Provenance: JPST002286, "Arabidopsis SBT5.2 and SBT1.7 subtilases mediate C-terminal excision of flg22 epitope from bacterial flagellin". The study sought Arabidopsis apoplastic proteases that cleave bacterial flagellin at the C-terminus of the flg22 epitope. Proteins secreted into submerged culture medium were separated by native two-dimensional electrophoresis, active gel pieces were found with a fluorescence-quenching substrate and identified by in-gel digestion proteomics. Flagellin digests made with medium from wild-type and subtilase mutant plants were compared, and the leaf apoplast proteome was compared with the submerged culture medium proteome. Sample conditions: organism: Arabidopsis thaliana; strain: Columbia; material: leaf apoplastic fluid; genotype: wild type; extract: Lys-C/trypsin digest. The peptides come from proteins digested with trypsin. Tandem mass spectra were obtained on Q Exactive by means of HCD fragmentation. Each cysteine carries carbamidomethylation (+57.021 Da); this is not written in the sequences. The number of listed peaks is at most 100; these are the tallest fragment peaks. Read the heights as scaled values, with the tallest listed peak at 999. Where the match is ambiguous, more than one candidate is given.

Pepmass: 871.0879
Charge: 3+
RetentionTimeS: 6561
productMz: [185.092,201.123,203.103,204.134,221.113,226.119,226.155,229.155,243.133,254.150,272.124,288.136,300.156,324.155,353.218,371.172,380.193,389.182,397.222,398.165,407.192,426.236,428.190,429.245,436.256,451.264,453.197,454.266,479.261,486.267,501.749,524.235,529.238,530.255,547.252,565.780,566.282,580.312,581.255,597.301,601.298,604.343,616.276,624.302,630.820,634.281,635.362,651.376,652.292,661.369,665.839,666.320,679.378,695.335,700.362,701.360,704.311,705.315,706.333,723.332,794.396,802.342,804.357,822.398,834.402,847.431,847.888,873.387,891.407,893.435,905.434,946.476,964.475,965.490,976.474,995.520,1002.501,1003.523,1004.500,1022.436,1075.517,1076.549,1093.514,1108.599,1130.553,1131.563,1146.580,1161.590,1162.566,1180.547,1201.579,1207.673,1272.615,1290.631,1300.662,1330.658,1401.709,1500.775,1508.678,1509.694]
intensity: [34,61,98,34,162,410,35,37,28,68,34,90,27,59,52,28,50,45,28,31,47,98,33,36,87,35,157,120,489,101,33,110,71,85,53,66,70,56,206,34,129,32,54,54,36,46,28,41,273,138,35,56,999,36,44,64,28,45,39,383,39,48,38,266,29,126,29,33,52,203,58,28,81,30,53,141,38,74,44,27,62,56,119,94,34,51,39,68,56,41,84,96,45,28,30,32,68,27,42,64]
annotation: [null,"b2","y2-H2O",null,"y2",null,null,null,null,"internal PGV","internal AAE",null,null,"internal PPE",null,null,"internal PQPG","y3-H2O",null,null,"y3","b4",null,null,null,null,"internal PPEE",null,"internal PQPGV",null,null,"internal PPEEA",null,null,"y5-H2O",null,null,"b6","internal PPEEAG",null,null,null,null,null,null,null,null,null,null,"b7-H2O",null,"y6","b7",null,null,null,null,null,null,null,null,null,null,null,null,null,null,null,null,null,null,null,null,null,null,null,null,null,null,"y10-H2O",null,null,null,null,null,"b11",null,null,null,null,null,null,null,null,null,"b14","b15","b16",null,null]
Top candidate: VTPQPGVPPEEAGAAVAAESSTGTWTT
Posterior probability: 90%
Backbone bonds with an ion: 11 of 26; Precursor neutral mass: 2610.242 Da